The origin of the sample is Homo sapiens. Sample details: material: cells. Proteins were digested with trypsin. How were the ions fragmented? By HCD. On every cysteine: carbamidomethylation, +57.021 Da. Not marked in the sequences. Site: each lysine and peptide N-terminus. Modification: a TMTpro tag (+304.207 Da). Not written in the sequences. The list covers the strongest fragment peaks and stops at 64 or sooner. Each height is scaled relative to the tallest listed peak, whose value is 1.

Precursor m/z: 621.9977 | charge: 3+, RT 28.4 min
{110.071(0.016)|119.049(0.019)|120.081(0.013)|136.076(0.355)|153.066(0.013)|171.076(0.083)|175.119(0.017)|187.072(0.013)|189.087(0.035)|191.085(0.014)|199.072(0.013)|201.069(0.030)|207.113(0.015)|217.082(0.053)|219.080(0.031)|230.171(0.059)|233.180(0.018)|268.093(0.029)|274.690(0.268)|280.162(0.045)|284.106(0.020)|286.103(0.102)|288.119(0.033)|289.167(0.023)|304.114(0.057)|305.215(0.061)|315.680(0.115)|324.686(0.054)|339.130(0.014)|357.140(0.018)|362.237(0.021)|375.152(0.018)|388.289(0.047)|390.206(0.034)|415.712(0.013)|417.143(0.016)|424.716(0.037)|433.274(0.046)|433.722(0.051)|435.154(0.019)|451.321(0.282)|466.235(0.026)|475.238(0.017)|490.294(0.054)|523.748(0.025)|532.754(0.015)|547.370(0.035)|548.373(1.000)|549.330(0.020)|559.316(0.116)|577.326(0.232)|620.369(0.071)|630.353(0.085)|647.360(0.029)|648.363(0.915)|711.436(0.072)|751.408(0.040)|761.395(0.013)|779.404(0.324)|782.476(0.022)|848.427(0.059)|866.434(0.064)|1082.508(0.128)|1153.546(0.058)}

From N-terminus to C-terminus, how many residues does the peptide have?
13 amino acid residues.

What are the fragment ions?
451.321  y1 +K
548.373  y2 +P
274.690  y2++
711.436  y3 +Y
782.476  y4 +A
362.237  b1 +G
433.274  b2 +A
490.294  b3 +G
577.326  b4 +S
648.363  b5 +A
779.404  b6 +M
866.434  b7 +S
1082.508  b9 +TD
1153.546  b10 +A
559.316  b4-H2O
630.353  b5-H2O
761.395  b6-H2O
848.427  b7-H2O
549.330  a4
620.369  a5
751.408  a6
171.076  int. ST-H2O
187.072  int. DA
189.087  int. ST
191.085  int. MS-CO
199.072  int. TD-H2O
201.069  int. MS-H2O
217.082  int. TD
219.080  int. MS
286.103  int. STD-H2O
288.119  int. TDA
304.114  int. STD
375.152  int. STDA
435.154  int. MSTD
136.076  Imm-Y
305.215  whole tag

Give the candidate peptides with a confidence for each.
GAGSAMSTDAYPK [very high]

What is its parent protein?
Synaptosomal-associated protein 29 (SNAP29, O95721), residues 179 to 191.

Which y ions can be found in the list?
y1, y2, y3 and y4.

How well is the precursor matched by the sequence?
The m/z calculates to 621.9971, so the error is +1.0 ppm.

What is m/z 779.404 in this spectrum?
At m/z 779.404 the ion is b6, which denotes the first 6 residues (GAGSAM), charge 1+.